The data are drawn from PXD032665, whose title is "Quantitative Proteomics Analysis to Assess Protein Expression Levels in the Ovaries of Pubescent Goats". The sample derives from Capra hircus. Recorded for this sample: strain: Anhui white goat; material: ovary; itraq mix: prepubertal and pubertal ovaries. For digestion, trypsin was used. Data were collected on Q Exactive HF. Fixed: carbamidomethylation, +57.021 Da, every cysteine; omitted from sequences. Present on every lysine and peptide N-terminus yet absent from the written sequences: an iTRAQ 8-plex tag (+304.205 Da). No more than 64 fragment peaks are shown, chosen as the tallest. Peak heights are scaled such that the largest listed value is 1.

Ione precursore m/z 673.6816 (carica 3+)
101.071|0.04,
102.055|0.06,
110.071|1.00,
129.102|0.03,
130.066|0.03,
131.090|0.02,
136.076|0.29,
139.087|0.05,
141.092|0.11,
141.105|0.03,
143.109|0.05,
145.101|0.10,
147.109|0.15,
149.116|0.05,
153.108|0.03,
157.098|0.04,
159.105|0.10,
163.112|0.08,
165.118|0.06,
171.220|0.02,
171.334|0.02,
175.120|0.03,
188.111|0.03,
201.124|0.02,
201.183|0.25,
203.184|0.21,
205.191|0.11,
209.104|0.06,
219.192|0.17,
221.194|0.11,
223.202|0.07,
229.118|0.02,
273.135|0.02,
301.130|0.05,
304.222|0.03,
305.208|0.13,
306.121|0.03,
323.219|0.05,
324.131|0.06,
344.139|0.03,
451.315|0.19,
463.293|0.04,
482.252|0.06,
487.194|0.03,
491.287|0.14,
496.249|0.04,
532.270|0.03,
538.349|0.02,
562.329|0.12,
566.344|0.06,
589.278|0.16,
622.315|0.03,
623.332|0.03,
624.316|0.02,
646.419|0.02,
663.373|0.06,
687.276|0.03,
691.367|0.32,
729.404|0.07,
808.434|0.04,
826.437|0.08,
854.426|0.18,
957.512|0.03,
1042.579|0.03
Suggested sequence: WAEYHADIYDK (99%)
Chemical formula: C80[13C]14H135N21[15N]2O26
Calculated monoisotopic mass: 2018.0359 Da
Backbone bonds with an ion: 10 of 10
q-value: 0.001
Neutral mass: 2018.023 Da
Order not shown by the fragments: none
Labelled peaks: immonium E = 102.06, immonium H = 110.07, immonium Y = 136.08, int(DI-CO) = 201.12, int(HA) = 209.10, int(DI) = 229.12, whole tag = 305.21, y1 = 451.32, a1 = 463.29, int(YHAD) = 487.19, b1 = 491.29, b5²⁺ = 496.25, b2 = 562.33, y2 = 566.34, b7²⁺ = 589.28, a3 = 663.37, b3 = 691.37, y3 = 729.40, a4 = 826.44, b4 = 854.43, y5 = 957.51